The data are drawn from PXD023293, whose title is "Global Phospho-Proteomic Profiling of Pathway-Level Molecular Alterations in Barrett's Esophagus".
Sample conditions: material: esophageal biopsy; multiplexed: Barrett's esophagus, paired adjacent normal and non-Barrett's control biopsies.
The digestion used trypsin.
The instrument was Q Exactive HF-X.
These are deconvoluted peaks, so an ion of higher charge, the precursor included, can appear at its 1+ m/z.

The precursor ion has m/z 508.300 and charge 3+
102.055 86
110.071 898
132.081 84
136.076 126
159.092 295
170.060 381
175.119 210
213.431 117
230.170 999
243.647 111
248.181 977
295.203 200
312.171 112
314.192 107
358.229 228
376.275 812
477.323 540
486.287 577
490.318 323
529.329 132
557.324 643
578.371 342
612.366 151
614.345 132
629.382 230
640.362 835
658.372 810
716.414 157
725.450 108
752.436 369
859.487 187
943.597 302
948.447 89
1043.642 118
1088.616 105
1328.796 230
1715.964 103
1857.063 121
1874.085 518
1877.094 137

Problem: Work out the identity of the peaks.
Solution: y_1 +K(+229.16) (376.275) | y_2 +T (477.323) | y_3 +T (578.371) | y_5 +SS (752.436) | b_2 +(+229.16)-GA (358.229) | b_3 +Q (486.287) | b_4 +A (557.324) | b_5 +T (658.372) | b_5-18 (640.362) | a_4 (529.329) | intact tag (230.170)

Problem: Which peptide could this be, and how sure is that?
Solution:
  (+229.16)-GAQATLSSTTK(+229.16), 99%